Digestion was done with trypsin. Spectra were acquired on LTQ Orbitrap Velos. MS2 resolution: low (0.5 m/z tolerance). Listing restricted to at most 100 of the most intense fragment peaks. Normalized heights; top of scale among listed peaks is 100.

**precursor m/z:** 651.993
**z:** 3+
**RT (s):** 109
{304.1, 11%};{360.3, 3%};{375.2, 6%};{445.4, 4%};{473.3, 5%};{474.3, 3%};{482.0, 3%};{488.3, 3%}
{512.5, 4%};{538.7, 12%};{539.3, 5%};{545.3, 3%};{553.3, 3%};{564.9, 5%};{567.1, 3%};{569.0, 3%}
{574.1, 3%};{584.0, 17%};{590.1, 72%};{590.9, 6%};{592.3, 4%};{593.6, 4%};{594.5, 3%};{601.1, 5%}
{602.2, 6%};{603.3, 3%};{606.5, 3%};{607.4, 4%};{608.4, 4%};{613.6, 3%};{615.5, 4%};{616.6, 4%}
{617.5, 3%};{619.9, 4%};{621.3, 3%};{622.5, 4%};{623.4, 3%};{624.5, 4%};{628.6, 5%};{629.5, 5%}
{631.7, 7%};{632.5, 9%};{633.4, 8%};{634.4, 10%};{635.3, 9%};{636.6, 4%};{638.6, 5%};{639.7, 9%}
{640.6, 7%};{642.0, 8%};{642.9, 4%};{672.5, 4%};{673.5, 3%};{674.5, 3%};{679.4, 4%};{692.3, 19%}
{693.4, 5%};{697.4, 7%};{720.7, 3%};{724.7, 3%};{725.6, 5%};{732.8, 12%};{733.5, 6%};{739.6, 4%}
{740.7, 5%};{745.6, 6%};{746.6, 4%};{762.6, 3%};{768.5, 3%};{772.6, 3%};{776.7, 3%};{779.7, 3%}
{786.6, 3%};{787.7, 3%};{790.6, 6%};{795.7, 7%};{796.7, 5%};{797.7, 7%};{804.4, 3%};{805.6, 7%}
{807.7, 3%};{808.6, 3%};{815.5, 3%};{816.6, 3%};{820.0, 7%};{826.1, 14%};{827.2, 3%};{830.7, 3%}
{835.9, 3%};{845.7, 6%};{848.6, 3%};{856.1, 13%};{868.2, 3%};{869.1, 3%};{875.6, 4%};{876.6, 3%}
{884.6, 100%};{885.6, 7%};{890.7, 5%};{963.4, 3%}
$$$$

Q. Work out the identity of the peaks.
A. 304.1: y2, 375.2: y3, 488.3: y4, 692.3: y6, 693.4: y6 13C, 826.1: b16++, 884.6: y16++

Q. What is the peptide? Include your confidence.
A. SVPGYSNIISMIGM(ox)LAER, firm

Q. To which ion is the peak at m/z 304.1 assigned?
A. At m/z 304.1 the ion is y2, which denotes the last 2 residues (ER), charge 1+.